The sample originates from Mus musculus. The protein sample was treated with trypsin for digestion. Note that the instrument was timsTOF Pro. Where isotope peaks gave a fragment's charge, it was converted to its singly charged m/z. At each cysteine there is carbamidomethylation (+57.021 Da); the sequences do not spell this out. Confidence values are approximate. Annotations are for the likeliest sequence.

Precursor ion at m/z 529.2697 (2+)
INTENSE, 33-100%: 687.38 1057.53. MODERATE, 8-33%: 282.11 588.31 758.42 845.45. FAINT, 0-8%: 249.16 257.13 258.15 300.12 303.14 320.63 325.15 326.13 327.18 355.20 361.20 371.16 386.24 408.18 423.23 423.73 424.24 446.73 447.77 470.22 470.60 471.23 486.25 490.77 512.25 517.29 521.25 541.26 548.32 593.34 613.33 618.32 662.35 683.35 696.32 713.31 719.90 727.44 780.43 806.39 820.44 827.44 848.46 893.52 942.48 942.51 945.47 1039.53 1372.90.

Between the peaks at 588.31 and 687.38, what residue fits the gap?
The residue matching the gap of 99.07 is valine (V), residue mass 99.07.

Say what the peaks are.
* 282.11 = b_3-H2O
* 300.12 = b_3
* 303.14 = y_2
* 355.20 = int(PSAV)
* 371.16 = b_4
* 423.23 = y_7 2+
* 446.73 = b_8 2+
* 470.22 = b_5
* 517.29 = y_3
* 541.26 = b_6
* 588.31 = y_4
* 687.38 = y_5
* 758.42 = y_6
* 827.44 = y_7-H2O
* 845.45 = y_7
* 942.51 = y_8
* 1057.53 = prec

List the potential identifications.
DPSAVAK(hib)HF
Posterior probability: 90%

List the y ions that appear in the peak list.
y2, y3, y4, y5, y6, y7 and y8.

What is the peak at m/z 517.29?
Ion y_3 is the peak at m/z 517.29: the last 3 residues (KHF), charge 1+.